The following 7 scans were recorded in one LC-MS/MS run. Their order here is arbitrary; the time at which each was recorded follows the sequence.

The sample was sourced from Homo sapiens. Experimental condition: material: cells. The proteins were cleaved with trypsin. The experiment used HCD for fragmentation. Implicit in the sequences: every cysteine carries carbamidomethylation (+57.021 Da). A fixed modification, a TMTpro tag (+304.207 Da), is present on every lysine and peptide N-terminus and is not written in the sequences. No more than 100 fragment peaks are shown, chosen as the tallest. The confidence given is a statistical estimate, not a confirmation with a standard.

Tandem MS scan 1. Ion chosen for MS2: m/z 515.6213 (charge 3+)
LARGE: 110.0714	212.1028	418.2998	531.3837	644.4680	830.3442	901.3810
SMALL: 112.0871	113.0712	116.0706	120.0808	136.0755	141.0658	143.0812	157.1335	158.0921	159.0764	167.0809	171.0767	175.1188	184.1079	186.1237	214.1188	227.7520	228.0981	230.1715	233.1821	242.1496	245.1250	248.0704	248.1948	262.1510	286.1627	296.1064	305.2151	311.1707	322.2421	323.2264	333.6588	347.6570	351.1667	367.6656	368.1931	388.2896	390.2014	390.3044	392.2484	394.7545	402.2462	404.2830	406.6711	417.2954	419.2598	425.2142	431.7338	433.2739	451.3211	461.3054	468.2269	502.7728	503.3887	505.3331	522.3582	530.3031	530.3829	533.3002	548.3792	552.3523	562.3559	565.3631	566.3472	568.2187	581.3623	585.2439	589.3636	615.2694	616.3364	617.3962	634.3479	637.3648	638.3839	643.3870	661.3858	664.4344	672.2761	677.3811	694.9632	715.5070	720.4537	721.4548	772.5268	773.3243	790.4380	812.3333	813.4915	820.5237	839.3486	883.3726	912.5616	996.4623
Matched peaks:
| m/z | ion |
|---|---|
| 531.3837 | b_2 |
| 418.2998 | b_1 |
| 830.3442 | y_7 |
| 644.4680 | b_3 |
| 901.3810 | y_8 |
| 672.2761 | y_5 |
| 305.2151 | tag ion |
| 175.1188 | y_1 |
| 883.3726 | y_8-H2O |
| 136.0755 | immonium Y |
| 585.2439 | y_4 |
| 390.3044 | a_1 |
| 425.2142 | y_3 |
| 812.3333 | y_7-H2O |
| 503.3887 | a_2 |
| 773.3243 | y_6 |
| 406.6711 | y_7-H2O++ |
| 262.1510 | y_2 |
| 158.0921 | y_1-NH3 |
| 112.0871 | immonium R-NH3 |
| 245.1250 | y_2-NH3 |
| 248.0704 | internal SC |
| 715.5070 | b_4 |
| 772.5268 | b_5 |
| 568.2187 | y_4-NH3 |
| 996.4623 | y_9-H2O |
| 242.1496 | internal IAG |
| 141.0658 | internal GT-H2O |
| 159.0764 | internal GT |
Top hit: LIIAGTSCYSR [0.99]
RT: 46.3 min

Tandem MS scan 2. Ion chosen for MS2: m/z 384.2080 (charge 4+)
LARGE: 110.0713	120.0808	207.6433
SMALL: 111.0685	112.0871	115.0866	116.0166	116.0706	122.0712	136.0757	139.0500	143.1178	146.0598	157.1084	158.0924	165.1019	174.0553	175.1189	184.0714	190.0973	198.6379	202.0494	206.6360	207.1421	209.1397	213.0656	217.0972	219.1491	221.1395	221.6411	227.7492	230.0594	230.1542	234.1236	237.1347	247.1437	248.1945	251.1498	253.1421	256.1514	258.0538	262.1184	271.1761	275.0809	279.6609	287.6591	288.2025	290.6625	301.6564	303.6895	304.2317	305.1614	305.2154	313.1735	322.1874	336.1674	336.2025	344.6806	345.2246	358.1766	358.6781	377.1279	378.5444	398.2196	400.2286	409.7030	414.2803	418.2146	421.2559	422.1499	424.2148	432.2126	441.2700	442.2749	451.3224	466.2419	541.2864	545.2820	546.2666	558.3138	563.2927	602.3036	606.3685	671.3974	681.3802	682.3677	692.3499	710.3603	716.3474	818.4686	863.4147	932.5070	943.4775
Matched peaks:
| m/z | ion |
|---|---|
| 110.0713 | immonium H |
| 120.0808 | immonium F |
| 175.1189 | y_1 |
| 442.2749 | b_1 |
| 358.6781 | b_3++ |
| 421.2559 | y_3 |
| 558.3138 | y_4 |
| 322.1874 | y_2 |
| 305.2154 | tag ion |
| 221.6411 | b_1++ |
| 432.2126 | b_4++ |
| 414.2803 | a_1 |
| 279.6609 | y_4++ |
| 671.3974 | y_5 |
| 301.6564 | b_2++ |
| 305.1614 | y_2-NH3 |
| 275.0809 | internal CN |
| 158.0924 | y_1-NH3 |
| 237.1347 | internal HV |
| 234.1236 | internal NF-CO |
| 209.1397 | internal HV-CO |
| 422.1499 | internal CNF |
| 219.1491 | internal VF-CO |
| 818.4686 | y_6 |
| 112.0871 | immonium R-NH3 |
| 716.3474 | b_3 |
| 251.1498 | internal LH |
| 541.2864 | y_4-NH3 |
| 932.5070 | y_7 |
| 247.1437 | internal VF |
| 398.2196 | internal FLH |
| 863.4147 | b_4 |
| 602.3036 | b_2 |
| 336.2025 | y_5++ |
| 262.1184 | internal NF |
| 157.1084 | y_1-H2O |
Top hit: HCNFLHVFR [0.99]
RT: 34.3 min

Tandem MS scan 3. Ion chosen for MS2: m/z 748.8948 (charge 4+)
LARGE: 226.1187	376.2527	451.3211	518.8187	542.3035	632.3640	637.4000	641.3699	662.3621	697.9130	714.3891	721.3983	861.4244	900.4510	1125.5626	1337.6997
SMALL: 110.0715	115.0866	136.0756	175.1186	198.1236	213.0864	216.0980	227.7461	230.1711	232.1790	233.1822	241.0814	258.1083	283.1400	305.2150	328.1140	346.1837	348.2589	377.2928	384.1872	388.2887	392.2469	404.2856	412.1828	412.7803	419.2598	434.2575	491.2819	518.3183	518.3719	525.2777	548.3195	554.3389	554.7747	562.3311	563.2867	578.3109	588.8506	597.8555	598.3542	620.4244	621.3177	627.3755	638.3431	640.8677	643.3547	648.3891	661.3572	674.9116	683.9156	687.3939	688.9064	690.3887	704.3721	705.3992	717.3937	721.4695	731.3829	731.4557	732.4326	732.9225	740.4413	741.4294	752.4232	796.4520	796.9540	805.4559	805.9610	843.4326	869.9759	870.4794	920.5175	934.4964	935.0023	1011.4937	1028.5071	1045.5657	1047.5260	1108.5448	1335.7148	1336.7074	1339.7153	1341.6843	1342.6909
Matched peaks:
| m/z | ion |
|---|---|
| 1125.5626 | y_11 |
| 641.3699 | b_7++ |
| 542.3035 | y_5 |
| 900.4510 | y_9 |
| 518.8187 | b_4++ |
| 632.3640 | b_7-H2O++ |
| 714.3891 | y_7 |
| 697.9130 | b_8++ |
| 935.0023 | b_12++ 13C |
| 412.7803 | b_2++ |
| 732.9225 | b_9-NH3++ |
| 563.2867 | y_11++ |
| 870.4794 | b_11++ 13C |
| 305.2150 | tag ion |
| 741.4294 | b_9++ |
| 175.1186 | y_1 |
| 598.3542 | b_6++ 13C |
| 934.4964 | b_12++ |
| 869.9759 | b_11++ |
| 597.8555 | b_6++ |
| 732.4326 | b_9-H2O++ |
| 805.9610 | b_10++ 13C |
| 688.9064 | b_8-H2O++ |
| 346.1837 | y_3 |
| 643.3547 | y_6 |
| 554.3389 | b_5++ |
| 805.4559 | b_10++ |
| 1028.5071 | y_10 |
| 796.9540 | b_10-NH3++ |
| 1011.4937 | y_10-NH3 |
| 588.8506 | b_6-H2O++ |
| 283.1400 | internal PQG |
| 554.7747 | y_11-NH3++ |
| 412.1828 | internal EPQG |
| 843.4326 | y_8 |
| 1108.5448 | y_11-NH3 |
| 525.2777 | y_5-NH3 |
| 796.4520 | b_10-H2O++ |
| 392.2469 | b_1 |
| 258.1083 | internal GEA |
Top hit: SKPDASSISQEEPQGEATPVGNR [0.99]
RT: 28.7 min

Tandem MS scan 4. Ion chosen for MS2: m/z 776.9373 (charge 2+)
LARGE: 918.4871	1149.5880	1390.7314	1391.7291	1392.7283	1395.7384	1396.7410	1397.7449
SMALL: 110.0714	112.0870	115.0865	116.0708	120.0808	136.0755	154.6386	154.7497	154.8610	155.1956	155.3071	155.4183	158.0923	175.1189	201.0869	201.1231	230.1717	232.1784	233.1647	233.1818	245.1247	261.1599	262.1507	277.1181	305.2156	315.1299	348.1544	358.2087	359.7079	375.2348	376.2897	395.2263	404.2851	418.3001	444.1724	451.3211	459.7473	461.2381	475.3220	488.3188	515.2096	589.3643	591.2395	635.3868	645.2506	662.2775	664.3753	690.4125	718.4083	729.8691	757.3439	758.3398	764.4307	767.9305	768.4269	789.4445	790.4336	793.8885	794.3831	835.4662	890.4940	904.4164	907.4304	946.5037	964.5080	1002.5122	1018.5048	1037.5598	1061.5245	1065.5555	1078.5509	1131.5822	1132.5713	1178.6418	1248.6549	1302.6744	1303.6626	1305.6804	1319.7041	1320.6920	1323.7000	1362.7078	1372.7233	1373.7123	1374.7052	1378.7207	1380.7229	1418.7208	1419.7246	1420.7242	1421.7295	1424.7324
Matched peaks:
| m/z | ion |
|---|---|
| 918.4871 | b_6 |
| 1149.5880 | y_10 |
| 175.1189 | y_1 |
| 635.3868 | y_5 |
| 120.0808 | immonium F |
| 404.2851 | b_1 |
| 835.4662 | y_7 |
| 1065.5555 | b_7 |
| 718.4083 | b_4 |
| 376.2897 | a_1 |
| 305.2156 | tag ion |
| 789.4445 | b_5 |
| 1078.5509 | y_9 |
| 589.3643 | b_3 |
| 475.3220 | b_2 |
| 245.1247 | y_2-NH3 |
| 375.2348 | y_3 |
| 964.5080 | y_8 |
| 262.1507 | y_2 |
| 1178.6418 | b_8 |
| 358.2087 | y_3-NH3 |
| 768.4269 | p-NH3++ |
| 488.3188 | y_4 |
| 158.0923 | y_1-NH3 |
| 315.1299 | internal ANE |
| 1061.5245 | y_9-NH3 |
| 764.4307 | y_6 |
| 112.0870 | immonium R-NH3 |
| 1037.5598 | a_7 |
| 890.4940 | a_6 |
| 767.9305 | p-H2O++ |
| 348.1544 | internal AEF |
| 690.4125 | a_4 |
| 444.1724 | internal NEAE |
| 1131.5822 | y_10-H2O |
| 1132.5713 | y_10-NH3 |
| 946.5037 | y_8-H2O |
| 461.2381 | internal AEFI |
Top hit: VANEAEFILSR [0.99]
RT: 65.6 min

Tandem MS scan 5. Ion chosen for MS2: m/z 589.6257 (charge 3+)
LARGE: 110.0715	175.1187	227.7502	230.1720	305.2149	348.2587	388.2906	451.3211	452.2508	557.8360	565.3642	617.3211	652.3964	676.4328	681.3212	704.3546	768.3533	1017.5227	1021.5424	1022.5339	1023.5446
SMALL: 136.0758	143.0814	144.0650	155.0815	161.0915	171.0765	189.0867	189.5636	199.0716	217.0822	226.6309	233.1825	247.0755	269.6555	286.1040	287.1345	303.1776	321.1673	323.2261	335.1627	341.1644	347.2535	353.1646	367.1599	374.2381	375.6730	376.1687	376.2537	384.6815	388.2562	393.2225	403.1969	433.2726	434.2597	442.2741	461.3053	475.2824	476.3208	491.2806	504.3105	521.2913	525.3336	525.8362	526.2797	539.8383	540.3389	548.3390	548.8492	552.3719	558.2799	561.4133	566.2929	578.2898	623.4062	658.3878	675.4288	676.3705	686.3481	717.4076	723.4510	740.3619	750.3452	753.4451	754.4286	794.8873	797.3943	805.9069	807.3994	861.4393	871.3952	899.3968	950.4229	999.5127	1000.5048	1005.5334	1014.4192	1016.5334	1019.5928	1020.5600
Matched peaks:
| m/z | ion |
|---|---|
| 451.3211 | y_1 |
| 768.3533 | b_4 |
| 305.2149 | tag ion |
| 565.3642 | y_2 |
| 681.3212 | b_3 |
| 652.3964 | y_3 |
| 452.2508 | b_1 |
| 617.3211 | b_3-CH4SO |
| 704.3546 | b_4-CH4SO |
| 750.3452 | b_4-H2O |
| 950.4229 | b_6-CH4SO |
| 566.2929 | b_2 |
| 548.3390 | y_2-NH3 |
| 1014.4192 | b_6 |
| 753.4451 | y_4 |
| 871.3952 | a_5 |
| 899.3968 | b_5 |
| 740.3619 | a_4 |
| 999.5127 | y_6 |
Top hit: M[+15.9949]NDSMDTSNK [0.99]
RT: 14.4 min

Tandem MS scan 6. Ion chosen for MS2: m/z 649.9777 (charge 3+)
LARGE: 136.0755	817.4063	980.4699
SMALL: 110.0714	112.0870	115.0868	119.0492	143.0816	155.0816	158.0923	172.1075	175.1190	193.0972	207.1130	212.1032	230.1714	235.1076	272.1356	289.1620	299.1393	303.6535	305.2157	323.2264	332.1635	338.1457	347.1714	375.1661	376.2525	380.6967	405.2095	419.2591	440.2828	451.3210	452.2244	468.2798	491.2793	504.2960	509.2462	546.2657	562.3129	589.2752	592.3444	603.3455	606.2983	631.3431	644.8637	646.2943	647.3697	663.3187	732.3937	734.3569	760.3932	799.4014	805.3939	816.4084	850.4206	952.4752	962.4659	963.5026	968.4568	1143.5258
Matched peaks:
| m/z | ion |
|---|---|
| 136.0755 | immonium Y |
| 817.4063 | b_4 |
| 980.4699 | b_5 |
| 663.3187 | y_7 |
| 734.3569 | y_8 |
| 805.3939 | y_9 |
| 606.2983 | y_6 |
| 952.4752 | a_5 |
| 468.2798 | b_1 |
| 631.3431 | b_2 |
| 509.2462 | y_5 |
| 303.6535 | y_6++ |
| 175.1190 | y_1 |
| 155.0816 | internal GP |
| 968.4568 | y_10 |
| 289.1620 | y_3 |
| 646.2943 | y_7-NH3 |
| 235.1076 | internal YA |
| 207.1130 | internal YA-CO |
| 305.2157 | tag ion |
| 158.0923 | y_1-NH3 |
| 115.0868 | internal AA-CO |
| 452.2244 | y_4 |
| 589.2752 | y_6-NH3 |
| 212.1032 | internal GPG |
| 1143.5258 | b_6 |
| 440.2828 | a_1 |
| 112.0870 | immonium R-NH3 |
| 732.3937 | a_3 |
| 143.0816 | internal AA |
| 375.1661 | internal GPGY |
| 332.1635 | y_7++ |
| 962.4659 | b_5-H2O |
| 272.1356 | y_3-NH3 |
| 603.3455 | a_2 |
| 799.4014 | b_4-H2O |
Top hit: YYEGYYAAGPGYGGR [0.99]
RT: 37.4 min

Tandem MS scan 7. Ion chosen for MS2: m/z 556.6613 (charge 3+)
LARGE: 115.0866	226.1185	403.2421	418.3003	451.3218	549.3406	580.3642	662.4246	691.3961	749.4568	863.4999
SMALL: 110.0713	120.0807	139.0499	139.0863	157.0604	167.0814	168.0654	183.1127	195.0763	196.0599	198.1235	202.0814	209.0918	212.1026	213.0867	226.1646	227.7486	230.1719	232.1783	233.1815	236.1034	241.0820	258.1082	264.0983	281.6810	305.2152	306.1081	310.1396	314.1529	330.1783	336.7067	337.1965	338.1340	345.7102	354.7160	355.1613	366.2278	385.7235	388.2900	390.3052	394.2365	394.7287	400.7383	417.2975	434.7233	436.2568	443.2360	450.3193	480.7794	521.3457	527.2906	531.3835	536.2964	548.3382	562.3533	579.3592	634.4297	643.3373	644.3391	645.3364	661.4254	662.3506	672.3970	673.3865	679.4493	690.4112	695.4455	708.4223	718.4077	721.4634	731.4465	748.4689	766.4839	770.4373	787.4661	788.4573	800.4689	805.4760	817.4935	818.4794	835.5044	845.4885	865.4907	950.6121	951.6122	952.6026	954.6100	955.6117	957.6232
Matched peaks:
| m/z | ion |
|---|---|
| 549.3406 | b_2 |
| 580.3642 | y_2 |
| 451.3218 | y_1 |
| 418.3003 | b_1 |
| 662.4246 | b_3 |
| 226.1185 | internal PQ |
| 863.4999 | b_5 |
| 749.4568 | b_4 |
| 691.3961 | y_3-NH3 |
| 403.2421 | y_4++ |
| 731.4465 | b_4-H2O |
| 708.4223 | y_3 |
| 394.7287 | y_4-NH3++ |
| 562.3533 | y_2-H2O |
| 805.4760 | y_4 |
| 345.7102 | y_3-H2O++ |
| 305.2152 | tag ion |
| 198.1235 | internal PQ-CO |
| 845.4885 | b_5-H2O |
| 634.4297 | a_3 |
| 390.3052 | a_1 |
| 355.1613 | internal PQE |
| 835.5044 | a_5 |
| 521.3457 | a_2 |
| 690.4112 | y_3-H2O |
| 394.2365 | y_4-H2O++ |
| 202.0814 | internal SN |
| 721.4634 | a_4 |
| 258.1082 | internal QE |
| 787.4661 | y_4-H2O |
| 354.7160 | y_3++ |
| 281.6810 | y_2-H2O++ |
| 226.1646 | y_1++ |
| 212.1026 | internal NP |
| 788.4573 | y_4-NH3 |
Top hit: LMISNPQEK [0.99]
RT: 44.9 min